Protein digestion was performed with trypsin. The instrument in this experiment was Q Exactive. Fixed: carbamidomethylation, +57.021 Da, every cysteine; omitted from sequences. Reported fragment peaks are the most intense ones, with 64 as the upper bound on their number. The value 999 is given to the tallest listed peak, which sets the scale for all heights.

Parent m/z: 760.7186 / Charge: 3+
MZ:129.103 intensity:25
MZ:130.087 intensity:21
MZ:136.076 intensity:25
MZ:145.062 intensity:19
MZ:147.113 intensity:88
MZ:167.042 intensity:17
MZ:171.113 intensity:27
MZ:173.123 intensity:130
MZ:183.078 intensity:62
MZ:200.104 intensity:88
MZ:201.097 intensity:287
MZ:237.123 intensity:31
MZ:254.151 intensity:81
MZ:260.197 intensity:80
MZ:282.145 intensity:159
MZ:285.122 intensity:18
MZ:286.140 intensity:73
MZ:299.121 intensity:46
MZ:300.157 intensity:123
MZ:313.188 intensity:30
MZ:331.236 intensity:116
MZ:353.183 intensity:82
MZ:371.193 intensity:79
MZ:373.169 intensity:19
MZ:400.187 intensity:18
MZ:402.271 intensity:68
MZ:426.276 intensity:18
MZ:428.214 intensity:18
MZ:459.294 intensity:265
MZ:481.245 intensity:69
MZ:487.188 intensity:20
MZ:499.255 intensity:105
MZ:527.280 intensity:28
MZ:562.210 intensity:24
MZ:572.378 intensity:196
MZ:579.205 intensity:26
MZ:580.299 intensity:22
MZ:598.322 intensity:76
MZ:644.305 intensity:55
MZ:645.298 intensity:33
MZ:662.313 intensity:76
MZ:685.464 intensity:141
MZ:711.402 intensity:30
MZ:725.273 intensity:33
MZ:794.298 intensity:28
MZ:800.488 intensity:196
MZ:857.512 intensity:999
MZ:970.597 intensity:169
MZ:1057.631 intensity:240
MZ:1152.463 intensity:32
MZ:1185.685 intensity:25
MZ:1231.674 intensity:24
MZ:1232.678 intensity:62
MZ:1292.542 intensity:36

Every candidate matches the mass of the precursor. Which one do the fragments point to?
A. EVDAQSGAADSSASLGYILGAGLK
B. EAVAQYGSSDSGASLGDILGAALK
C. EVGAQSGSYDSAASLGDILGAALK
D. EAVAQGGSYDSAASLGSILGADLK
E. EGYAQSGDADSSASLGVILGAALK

Best fit: B
Matching b and y ions: 2 for A, 16 for B, 13 for C, 5 for D and 7 for E.

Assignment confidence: 99%
What each peak is:
147.113,y1
260.197,y2
331.236,y3
402.271,y4
459.294,y5
572.378,y6
685.464,y7
800.488,y8
857.512,y9
970.597,y10
1057.631,y11
1185.685,y13
300.157,b3
371.193,b4
499.255,b5
662.313,b6
129.103,y1-H2O
130.087,y1-NH3
183.078,b2-H2O
282.145,b3-H2O
353.183,b4-H2O
481.245,b5-H2O
644.305,b6-H2O
1292.542,b14-H2O
145.062,GS internal
171.113,AV internal
200.104,AQ internal
286.140,LGD internal
313.188,LGAA internal
136.076,Imm-Y